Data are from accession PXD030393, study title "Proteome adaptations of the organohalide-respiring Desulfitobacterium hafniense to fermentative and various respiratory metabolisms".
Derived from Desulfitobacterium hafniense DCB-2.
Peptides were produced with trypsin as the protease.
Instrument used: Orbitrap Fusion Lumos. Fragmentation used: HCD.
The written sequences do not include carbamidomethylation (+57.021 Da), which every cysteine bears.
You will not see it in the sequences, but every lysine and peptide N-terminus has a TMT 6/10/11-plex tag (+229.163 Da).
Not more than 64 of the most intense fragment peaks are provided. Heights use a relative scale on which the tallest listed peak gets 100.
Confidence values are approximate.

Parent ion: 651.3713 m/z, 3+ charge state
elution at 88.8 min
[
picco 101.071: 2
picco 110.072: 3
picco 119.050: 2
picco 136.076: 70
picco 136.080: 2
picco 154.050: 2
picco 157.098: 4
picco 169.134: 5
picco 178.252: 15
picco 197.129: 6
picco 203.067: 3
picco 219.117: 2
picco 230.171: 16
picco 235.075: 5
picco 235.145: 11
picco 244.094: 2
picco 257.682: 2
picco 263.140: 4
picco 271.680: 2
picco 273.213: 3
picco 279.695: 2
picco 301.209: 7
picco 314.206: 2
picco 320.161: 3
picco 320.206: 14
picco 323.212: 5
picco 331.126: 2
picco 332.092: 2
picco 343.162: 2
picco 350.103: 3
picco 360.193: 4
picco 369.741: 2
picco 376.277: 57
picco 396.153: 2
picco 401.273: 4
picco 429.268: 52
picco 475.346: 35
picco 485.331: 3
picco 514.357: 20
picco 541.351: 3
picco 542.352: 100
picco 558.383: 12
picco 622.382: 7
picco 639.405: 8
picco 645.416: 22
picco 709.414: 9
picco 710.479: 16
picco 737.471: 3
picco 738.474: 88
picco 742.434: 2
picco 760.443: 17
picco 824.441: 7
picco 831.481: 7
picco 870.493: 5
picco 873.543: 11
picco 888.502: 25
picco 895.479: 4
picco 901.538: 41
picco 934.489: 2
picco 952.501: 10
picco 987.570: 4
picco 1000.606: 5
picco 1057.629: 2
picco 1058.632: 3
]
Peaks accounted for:
376.277 → y1 +K
475.346 → y2 +V
622.382 → y3 +M(ox)
709.414 → y4 +S
824.441 → y5 +D
895.479 → y6 +A
952.501 → y7 +G
301.209 → b1 +A
429.268 → b2 +Q
542.352 → b3 +I
639.405 → b4 +P
738.474 → b5 +V
901.538 → b6 +Y
1000.606 → b7 +V
1057.629 → b8 +G
558.383 → y3-64
645.416 → y4-64
760.443 → y5-64
831.481 → y6-64
888.502 → y7-64
934.489 → y7-18
987.570 → y8-64
273.213 → a1
401.273 → a2
514.357 → a3
710.479 → a5
873.543 → a6
157.098 → VG internal
169.134 → PV-28 internal
197.129 → PV internal
203.067 → DS internal
235.075 → SM(ox) internal
235.145 → VY-28 internal
244.094 → GAD internal
263.140 → VY internal
320.161 → YVG internal
331.126 → GADS internal
332.092 → DSM(ox)-18 internal
343.162 → VGAD internal
350.103 → DSM(ox) internal
360.193 → PVY internal
101.071 → imm(Q)
136.076 → imm(Y)
230.171 → intact tag
Best hit: AQIPVYVGADSM(ox)VK (confident, 99%)
PTMs: oxidation on M12
Elemental formula: C82[13C]8H148N18[15N]2O25S
Theoretical neutral mass: 1951.0854 Da
Bond coverage: 13 of 13
Taxon: Desulfitobacterium hafniense
Neutral mass: 1951.092 Da
Order not shown by the fragments: none